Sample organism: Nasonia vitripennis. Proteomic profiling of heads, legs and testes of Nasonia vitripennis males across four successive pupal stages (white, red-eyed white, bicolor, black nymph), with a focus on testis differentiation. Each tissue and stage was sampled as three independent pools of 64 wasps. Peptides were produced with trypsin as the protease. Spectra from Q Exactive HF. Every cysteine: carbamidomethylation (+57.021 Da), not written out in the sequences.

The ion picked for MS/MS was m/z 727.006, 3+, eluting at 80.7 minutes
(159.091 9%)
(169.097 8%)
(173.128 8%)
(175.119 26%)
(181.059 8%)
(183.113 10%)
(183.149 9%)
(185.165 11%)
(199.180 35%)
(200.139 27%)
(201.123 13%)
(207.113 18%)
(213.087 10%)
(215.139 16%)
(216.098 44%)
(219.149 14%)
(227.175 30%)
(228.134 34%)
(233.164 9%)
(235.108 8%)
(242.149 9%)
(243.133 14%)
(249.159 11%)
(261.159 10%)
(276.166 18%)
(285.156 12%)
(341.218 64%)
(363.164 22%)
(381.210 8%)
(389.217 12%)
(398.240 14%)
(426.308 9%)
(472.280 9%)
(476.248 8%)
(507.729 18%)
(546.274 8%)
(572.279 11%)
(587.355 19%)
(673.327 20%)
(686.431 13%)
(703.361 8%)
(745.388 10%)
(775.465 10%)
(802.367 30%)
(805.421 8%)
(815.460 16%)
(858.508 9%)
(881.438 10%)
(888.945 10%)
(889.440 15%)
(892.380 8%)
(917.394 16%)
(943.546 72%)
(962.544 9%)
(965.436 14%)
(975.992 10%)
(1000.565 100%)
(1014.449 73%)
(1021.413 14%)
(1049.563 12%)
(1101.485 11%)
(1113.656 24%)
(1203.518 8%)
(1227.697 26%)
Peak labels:
m/z 1014.449: y8
m/z 341.218: LQV internal
m/z 216.098: b2
m/z 802.367: y6
m/z 175.119: y1
m/z 363.164: b3
m/z 673.327: y5
m/z 507.729: y8^2
m/z 917.394: y7
m/z 389.217: QFL internal
m/z 1101.485: y9
m/z 572.279: y4
m/z 476.248: b4
Best match: SQFLQVFNNSPDETSFYR
How sure: secure, 99%
Theoretical neutral mass: 2178.0018 Da
Source protein: Protein transport protein SEC23 (100114786, A0A7M7GDQ9)
Protein positions: 588-605
Taxon: Nasonia vitripennis
Observed mass: 2177.996 Da